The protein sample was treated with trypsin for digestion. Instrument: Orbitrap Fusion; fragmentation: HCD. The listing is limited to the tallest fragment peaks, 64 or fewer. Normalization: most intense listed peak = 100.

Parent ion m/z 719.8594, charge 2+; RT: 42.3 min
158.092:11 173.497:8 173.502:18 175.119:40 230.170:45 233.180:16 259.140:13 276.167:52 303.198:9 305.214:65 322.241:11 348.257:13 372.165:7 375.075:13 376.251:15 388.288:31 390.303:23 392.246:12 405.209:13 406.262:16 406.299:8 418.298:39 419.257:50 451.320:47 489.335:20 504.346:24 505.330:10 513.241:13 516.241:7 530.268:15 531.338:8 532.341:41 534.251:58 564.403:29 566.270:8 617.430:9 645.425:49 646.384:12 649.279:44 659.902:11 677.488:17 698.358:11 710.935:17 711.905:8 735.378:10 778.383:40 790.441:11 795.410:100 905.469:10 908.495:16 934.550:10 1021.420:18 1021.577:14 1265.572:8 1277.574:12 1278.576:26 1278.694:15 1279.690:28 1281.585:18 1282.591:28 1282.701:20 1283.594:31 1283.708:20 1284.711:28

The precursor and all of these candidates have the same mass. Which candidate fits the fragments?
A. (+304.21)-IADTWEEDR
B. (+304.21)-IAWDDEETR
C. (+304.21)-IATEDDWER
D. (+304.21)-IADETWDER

(+304.21)-IAWDDEETR, candidate B.

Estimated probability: 99%
Fragment assignments: 158.092 -> y1-NH3 | 175.119 -> y1 | 259.140 -> y2-NH3 | 276.167 -> y2 | 305.214 -> whole tag | 390.303 -> a1 | 405.209 -> y3 | 418.298 -> b1 | 489.335 -> b2 | 516.241 -> y4-H2O | 534.251 -> y4 | 649.279 -> y5 | 790.441 -> b4 | 905.469 -> b5 | 1021.420 -> y8